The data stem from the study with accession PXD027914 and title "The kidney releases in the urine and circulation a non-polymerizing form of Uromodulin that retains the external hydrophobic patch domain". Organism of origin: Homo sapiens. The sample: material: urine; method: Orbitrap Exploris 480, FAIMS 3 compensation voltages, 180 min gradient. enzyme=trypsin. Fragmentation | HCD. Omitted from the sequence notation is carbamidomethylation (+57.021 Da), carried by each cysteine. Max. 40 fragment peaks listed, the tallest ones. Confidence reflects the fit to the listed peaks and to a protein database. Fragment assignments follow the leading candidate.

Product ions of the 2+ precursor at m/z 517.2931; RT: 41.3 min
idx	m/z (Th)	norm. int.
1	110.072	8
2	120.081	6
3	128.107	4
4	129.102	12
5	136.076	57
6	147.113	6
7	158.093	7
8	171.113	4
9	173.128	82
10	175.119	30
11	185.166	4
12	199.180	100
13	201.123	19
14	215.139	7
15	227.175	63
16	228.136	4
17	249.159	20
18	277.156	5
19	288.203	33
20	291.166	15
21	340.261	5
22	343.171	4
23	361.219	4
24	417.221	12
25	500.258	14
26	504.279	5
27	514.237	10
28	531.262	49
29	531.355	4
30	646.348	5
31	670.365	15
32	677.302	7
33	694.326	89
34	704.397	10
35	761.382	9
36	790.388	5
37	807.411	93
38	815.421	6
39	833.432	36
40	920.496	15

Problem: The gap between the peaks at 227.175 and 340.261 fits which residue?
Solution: Gap of 113.086 observed, consistent with residue mass 113.084 for leucine or isoleucine (L/I).

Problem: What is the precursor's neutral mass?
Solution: Computed: 1032.572 Da. Method: (m/z − 1.00728) × 2.

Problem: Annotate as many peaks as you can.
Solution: 175.119 y1 | 417.221 y4 | 531.262 y5 | 694.326 y6 | 807.411 y7 | 920.496 y8 | 227.175 b2 | 340.261 b3 | 158.093 y1-NH3 | 343.171 y3-NH3 | 514.237 y5-NH3 | 677.302 y6-NH3 | 790.388 y7-NH3 | 199.180 a2 | 249.159 int LY-CO | 277.156 int LY | 504.279 int LLYN | 136.076 immonium Y

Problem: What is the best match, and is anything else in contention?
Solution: LLLYNGNAR (confidence 99%)